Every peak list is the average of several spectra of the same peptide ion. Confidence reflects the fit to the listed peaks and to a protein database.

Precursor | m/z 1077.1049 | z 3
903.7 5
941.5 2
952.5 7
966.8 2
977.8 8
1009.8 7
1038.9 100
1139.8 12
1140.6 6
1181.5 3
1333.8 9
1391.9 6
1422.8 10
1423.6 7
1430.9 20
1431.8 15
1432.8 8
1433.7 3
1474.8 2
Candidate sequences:
* NAYTNSFMNNFHHNLNENDMGTHSS[Phospho]PR (confidence 0.40)
* NAYTNSFMNNFHHNLNENDMGTHS[Phospho]SPR (confidence 0.10)
* NAYTNSFMNNFHHNLNENDMGT[Phospho]HSSPR (confidence 0.05)
* something unlisted (confidence 0.45)
These differ only in where the modification sits.
Marked peaks (top candidate): b15++ = 903.7; y8 = 952.5; y26+++ = 1038.9; b19++ = 1139.8; y10 = 1181.5; y22++ = 1333.8; b25-H3PO4++ = 1430.9

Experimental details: In terms of species, the sample is from Plasmodium falciparum. Fragment ions were generated by CID. MS2 resolution: low (0.5 m/z tolerance).